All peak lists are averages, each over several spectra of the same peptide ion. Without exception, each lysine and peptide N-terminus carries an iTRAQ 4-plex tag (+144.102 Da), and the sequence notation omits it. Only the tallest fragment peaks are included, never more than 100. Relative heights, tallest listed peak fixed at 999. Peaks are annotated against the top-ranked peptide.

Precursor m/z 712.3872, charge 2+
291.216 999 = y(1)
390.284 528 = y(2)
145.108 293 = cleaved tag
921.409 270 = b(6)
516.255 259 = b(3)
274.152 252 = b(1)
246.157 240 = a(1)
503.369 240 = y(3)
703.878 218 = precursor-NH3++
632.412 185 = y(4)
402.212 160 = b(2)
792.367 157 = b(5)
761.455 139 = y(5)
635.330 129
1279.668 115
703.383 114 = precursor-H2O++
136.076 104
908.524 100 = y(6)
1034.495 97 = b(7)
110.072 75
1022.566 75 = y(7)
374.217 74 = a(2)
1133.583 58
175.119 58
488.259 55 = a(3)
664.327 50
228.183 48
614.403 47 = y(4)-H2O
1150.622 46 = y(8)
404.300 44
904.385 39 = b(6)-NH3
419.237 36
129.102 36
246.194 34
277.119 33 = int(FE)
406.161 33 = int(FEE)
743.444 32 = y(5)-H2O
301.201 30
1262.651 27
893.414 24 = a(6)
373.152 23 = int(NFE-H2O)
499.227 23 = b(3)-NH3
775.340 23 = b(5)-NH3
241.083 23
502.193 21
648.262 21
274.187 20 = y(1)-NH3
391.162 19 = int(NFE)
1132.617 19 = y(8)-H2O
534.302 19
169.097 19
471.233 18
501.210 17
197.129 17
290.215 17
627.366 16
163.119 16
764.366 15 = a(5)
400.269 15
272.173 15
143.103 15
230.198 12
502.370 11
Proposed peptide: EQNFEEIVK
P(correct): 0.99
Modifications: only the fixed ones
Molecular formula: C58[13C]6H102N14[15N]2O20
Theoretical neutral mass: 1422.7598 Da
Order taken from the database: none

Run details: Sample from Plasmodium falciparum. The technique used to fragment the peptides was HCD.